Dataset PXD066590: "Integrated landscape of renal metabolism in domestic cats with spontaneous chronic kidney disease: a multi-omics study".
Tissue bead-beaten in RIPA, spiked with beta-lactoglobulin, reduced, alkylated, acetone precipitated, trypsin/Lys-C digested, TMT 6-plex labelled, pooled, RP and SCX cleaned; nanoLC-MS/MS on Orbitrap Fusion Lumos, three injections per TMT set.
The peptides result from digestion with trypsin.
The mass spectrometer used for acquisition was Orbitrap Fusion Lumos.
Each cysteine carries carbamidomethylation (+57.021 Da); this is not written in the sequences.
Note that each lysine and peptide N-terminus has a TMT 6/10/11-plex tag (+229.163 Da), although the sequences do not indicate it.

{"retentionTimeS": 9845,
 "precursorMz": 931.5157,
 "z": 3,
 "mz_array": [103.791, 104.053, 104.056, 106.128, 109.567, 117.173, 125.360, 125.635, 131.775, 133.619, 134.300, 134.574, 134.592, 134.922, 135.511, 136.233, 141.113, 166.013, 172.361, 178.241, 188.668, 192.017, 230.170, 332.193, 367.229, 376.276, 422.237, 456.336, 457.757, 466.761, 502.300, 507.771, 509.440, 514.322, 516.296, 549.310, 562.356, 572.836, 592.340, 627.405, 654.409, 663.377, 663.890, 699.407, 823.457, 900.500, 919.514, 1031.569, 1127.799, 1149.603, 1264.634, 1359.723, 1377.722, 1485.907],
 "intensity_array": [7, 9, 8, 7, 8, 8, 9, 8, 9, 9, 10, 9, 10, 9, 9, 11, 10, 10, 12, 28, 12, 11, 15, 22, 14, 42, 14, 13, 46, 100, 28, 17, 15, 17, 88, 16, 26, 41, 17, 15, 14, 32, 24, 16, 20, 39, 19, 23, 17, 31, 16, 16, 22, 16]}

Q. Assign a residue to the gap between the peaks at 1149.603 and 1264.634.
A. It works out to 115.031, which fits aspartate (D) (residue mass 115.027).

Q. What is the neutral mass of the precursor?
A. 2791.525 Da, calculated as (m/z − 1.00728) × 3.

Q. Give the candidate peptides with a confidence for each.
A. HPQAPTAVLLSALDETAWLFNLR
Posterior probability: 99%
Not ruled out: -

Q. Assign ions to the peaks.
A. y4 549.310, y7 919.514, y9 1149.603, y10 1264.634, y11 1377.722, b1 367.229, b3 592.340, b4 663.377, b4^2 332.193, b7^2 466.761, b8^2 516.296, b9^2 572.836, b6-18^2 422.237, b7-18^2 457.757, b11-18^2 663.890, b12-18^2 699.407, cleaved tag 230.170